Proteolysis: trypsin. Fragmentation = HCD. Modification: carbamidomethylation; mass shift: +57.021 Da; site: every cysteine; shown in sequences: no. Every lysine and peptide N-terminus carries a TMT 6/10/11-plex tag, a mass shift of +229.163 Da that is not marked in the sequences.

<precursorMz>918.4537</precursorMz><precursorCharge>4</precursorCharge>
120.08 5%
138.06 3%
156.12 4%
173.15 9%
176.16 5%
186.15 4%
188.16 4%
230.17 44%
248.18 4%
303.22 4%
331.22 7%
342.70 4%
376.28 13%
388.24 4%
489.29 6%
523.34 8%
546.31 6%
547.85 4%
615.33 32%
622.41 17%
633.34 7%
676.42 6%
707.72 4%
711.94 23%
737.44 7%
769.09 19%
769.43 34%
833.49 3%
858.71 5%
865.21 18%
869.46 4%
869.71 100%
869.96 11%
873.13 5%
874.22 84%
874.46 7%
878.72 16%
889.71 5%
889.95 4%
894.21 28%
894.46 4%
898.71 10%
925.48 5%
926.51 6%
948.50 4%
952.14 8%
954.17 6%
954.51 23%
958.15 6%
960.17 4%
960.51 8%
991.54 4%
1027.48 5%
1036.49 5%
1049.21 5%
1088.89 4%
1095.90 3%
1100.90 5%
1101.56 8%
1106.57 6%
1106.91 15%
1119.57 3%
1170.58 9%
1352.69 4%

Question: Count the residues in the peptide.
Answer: 28 residues in total.

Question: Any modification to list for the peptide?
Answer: Yes: phosphorylation on S5 and phosphorylation on S11.

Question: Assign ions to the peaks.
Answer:
y1 +K: 376.28
y2 +F: 523.34
y3 +V: 622.41
y4 +D: 737.44
y5²⁺ +K: 547.85
y8²⁺ +GSL: 676.42
y9²⁺ +A: 711.94
y11²⁺ +QD: 833.49
y13²⁺ +GE: 926.51
y17³⁺: 769.09
b1 +T: 331.22
b2 +G: 388.24
b3 +T: 489.29
b4 +G: 546.31
b5-H3PO4: 615.33
b10-H3PO4: 1101.56
a1: 303.22
Imm-F: 120.08
tag ion: 230.17
y17³⁺ isotope: 769.43

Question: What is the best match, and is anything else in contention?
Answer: TGTGS[+79.9663]PFAGNS[+79.9663]PAREGEQDAGSLKDVFK [fairly confident]

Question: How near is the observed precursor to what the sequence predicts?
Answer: m/z calculated: 918.4494. Resulting error: +4.7 ppm.